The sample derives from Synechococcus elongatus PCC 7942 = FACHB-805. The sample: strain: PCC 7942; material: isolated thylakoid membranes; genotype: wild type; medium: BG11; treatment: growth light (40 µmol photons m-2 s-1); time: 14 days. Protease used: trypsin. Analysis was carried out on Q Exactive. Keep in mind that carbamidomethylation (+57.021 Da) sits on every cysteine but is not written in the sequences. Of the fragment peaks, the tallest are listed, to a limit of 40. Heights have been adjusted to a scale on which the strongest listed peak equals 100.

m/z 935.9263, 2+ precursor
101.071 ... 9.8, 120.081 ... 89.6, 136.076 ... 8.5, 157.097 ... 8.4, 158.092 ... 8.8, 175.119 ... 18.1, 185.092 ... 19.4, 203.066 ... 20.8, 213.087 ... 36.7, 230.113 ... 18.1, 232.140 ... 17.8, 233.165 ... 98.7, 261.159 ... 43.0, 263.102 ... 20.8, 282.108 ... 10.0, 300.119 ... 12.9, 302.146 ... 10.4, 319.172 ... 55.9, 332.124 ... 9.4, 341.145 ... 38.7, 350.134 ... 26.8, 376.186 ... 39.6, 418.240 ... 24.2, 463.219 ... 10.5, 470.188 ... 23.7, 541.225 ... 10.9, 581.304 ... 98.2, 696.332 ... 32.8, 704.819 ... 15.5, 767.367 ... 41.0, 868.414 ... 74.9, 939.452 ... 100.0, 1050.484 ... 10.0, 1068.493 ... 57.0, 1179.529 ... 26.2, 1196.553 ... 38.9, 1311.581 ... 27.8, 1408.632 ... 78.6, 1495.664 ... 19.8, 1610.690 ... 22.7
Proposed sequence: IFDSPDQEATADYVSGR
Conf.: 0.99
PTMs: none; Molecular formula: C80H119N21O31; Precursor error: -0.0 ppm; Order not shown by the fragments: I1-F2
Annotation: 939.452 y9, 233.165 a2, 581.304 y5, 120.081 imm. F, 1408.632 y13, 868.414 y8, 1068.493 y10, 319.172 y3, 261.159 b2, 767.367 y7, 376.186 b3, 1196.553 y11, 341.145 int(PDQ), 213.087 int(PD), 696.332 y6, 1311.581 y12, 350.134 int(FDS), 1179.529 y11-NH3, 418.240 y4, 470.188 int(PDQE), 1610.690 y15, 263.102 int(FD), 203.066 int(DS), 1495.664 y14, 185.092 int(SP), 175.119 y1, 232.140 y2, 704.819 y13++, 300.119 int(DSP), 541.225 int(PDQEA), 463.219 b4, 302.146 y3-NH3, 282.108 int(DSP-H2O), 1050.484 y10-H2O, 101.071 imm. Q, 332.124 int(FDS-H2O), 158.092 y1-NH3, 136.076 imm. Y, 157.097 int(SP-CO)